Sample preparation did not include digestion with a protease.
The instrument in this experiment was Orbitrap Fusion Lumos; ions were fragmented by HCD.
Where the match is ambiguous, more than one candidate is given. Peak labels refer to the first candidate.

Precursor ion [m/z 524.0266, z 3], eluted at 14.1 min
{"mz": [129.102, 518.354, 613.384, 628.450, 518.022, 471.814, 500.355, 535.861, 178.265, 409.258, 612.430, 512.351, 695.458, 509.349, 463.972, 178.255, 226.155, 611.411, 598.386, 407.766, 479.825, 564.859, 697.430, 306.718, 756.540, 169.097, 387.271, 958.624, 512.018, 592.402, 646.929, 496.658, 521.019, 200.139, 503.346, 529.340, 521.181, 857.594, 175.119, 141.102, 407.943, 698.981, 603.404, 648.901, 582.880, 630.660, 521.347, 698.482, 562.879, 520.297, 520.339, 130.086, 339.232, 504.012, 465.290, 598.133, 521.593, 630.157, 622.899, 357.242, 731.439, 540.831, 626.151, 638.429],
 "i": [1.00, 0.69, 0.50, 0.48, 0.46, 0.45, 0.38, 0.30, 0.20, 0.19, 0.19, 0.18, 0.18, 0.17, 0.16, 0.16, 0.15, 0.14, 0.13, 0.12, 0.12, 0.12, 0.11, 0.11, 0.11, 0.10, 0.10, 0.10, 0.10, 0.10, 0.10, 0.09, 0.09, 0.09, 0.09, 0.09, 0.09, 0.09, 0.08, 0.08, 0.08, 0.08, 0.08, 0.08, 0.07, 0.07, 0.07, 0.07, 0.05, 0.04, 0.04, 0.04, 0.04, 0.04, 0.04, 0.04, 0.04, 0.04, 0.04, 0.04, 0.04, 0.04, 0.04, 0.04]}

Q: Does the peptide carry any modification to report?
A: Negative.

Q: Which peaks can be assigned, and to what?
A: 175.119 -> y1 +R, 387.271 -> y3 +VL, 500.355 -> y4 +I, 628.450 -> y5 +K, 756.540 -> y6 +K, 857.594 -> y7 +T, 479.825 -> y8 2+ +T, 612.430 -> b5, 306.718 -> b5 2+, 357.242 -> b6 2+ +T, 407.766 -> b7 2+ +T, 471.814 -> b8 2+ +K, 535.861 -> b9 2+ +K, 592.402 -> b10 2+ +I, 698.482 -> b12 2+ +VL, 518.022 -> precursor-H2O 3+, 518.354 -> precursor-NH3 3+, 200.139 -> internal KA, 698.981 -> b12 2+ iso1

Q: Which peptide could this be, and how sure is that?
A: RKKAKTTKKIVLR
Probability: 99%

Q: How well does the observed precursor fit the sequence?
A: Theoretical m/z 524.0261; mass error +0.9 ppm.

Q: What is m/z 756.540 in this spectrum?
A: At m/z 756.540 the ion is y6, which denotes the last 6 residues (KKIVLR), charge 1+.

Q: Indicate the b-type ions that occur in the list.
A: b5, b6, b7, b8, b9, b10 and b12.